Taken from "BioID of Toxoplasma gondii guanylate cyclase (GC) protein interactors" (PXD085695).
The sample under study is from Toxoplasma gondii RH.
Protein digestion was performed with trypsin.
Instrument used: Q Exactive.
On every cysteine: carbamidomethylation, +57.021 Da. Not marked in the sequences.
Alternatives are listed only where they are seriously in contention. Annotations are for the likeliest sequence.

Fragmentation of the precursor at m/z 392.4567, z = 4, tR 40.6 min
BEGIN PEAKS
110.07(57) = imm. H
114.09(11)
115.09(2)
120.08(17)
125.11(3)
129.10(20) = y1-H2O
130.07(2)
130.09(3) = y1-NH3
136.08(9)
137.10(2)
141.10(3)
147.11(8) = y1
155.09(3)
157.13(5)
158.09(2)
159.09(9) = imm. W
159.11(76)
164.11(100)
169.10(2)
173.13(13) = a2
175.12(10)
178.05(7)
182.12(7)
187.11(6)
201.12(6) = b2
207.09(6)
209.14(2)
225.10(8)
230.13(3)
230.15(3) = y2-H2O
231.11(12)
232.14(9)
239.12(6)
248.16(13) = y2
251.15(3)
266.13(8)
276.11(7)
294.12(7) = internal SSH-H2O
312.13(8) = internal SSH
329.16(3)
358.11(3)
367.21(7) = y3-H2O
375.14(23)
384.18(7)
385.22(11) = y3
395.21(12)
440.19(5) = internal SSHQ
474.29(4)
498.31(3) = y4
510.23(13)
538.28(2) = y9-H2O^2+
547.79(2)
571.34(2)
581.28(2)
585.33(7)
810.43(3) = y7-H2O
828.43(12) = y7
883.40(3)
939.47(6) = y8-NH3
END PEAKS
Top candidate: LSVSSHQGSWLHTK
ID confidence: fairly high
Chemical formula: C69H107N21O21 | Intensity explained: 32% | Bond coverage: 6 of 13 | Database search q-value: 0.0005 | Observed mass: 1565.798 Da | Residues whose order the peaks leave open: L1-S2, V3-Q7, G8-W10